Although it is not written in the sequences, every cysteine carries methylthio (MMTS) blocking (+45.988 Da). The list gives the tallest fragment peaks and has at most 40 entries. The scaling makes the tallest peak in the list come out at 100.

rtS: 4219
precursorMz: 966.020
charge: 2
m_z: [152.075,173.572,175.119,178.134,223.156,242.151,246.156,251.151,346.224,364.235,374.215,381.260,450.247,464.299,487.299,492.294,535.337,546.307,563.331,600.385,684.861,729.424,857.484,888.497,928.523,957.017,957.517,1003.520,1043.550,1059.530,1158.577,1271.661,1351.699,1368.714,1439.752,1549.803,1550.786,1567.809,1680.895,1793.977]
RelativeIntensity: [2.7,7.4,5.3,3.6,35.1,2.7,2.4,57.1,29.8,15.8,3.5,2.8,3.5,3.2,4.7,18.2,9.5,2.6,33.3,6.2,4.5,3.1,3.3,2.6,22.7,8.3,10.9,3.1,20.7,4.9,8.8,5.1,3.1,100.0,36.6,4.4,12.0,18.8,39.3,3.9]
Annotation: {"y1 +R": 175.12, "y2 +A": 246.16, "y3 +Q": 374.22, "y4 +L": 487.30, "y5 +I": 600.39, "y6 +E": 729.42, "y7 +Q": 857.48, "y8 +A": 928.52, "y9 +D": 1043.55, "y10 +D": 1158.58, "y11 +L": 1271.66, "y12 +P": 1368.71, "y12^2+": 684.86, "y13 +A": 1439.75, "y14 +Q": 1567.81, "y15 +L": 1680.90, "y16 +L": 1793.98, "b2 +HL": 251.15, "b3 +L": 364.24, "b4 +Q": 492.29, "b5 +A": 563.33, "b8 +PLD": 888.50, "b9 +D": 1003.52, "y12-17": 1351.70, "y14-18": 1549.80, "y14-17": 1550.79, "b3-18": 346.22, "b5-17": 546.31, "a2": 223.16, "a4": 464.30, "a5": 535.34, "parent-18^2+": 957.02, "parent-17^2+": 957.52, "int(LQ)": 242.15}
Peptide: HLLQAPLDDAQEILQAR
Assignment confidence: near certain
Modified residues: none
Elemental formula: C84H139N25O27
Matched intensity: 96%
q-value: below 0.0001
Source protein: Protein transport protein Sec23B (Sec23b, Q9D662)
Protein positions: 685-701
Species: Mus musculus
Residues whose order the peaks leave open: none

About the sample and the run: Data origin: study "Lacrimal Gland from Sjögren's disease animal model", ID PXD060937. Organism: Mus musculus. The sample: material: lacrimal gland; strain: BALB/c; health: healthy control; time: 38 weeks of age; extract: urea lysate, S-Trap tryptic digest. The proteins underwent trypsin digestion. Instrument: Orbitrap Fusion ETD, HCD.